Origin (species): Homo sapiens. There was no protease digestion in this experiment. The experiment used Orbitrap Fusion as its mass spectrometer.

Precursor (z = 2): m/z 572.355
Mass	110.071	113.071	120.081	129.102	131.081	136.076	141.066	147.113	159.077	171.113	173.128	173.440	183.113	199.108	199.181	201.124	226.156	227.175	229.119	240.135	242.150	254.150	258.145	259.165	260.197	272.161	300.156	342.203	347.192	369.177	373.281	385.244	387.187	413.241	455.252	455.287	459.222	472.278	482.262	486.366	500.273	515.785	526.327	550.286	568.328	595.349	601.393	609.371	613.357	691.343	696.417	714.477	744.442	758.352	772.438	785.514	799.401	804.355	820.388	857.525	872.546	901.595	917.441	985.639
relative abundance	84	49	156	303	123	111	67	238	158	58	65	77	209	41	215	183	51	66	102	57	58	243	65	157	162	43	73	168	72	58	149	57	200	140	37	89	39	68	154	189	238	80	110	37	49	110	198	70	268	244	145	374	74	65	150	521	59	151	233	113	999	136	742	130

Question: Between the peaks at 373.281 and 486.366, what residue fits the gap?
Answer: They sit 113.085 apart, and that matches leucine or isoleucine (L/I) (residue mass 113.084).

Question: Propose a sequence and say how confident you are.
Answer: GTLSALDILIK - 0.99

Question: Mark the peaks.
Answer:
y1-H2O: 129.102
a2: 131.081
b2-H2O: 141.066
y1: 147.113
b2: 159.077
b3-H2O: 254.150
y2: 260.197
b3: 272.161
internal ALD: 300.156
internal LDI: 342.203
y3: 373.281
internal LSAL: 385.244
internal SALD: 387.187
internal ALDI: 413.241
internal LDIL: 455.287
y4: 486.366
y5: 601.393
y6: 714.477
y7: 785.514
y8: 872.546
y9: 985.639

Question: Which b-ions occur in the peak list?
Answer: b2 and b3.